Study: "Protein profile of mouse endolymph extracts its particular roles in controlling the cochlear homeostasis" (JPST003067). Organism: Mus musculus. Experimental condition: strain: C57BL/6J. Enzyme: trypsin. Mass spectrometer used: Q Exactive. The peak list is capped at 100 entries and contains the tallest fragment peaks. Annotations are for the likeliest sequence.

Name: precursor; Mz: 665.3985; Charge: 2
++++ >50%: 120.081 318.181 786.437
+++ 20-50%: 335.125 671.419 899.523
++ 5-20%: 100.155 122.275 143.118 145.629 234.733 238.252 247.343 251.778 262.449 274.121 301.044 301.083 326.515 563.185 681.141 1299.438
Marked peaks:
  671.419 y6
  786.437 y7 +D
  899.523 y8 +I
  318.181 b3 +GLF
  143.118 a2
  120.081 immonium F
Candidate: GLFIIDAK(+27.99)GVLR [outside chance, 35%]; or none of these [favoured, 65%]
Measured neutral mass: 1328.782 Da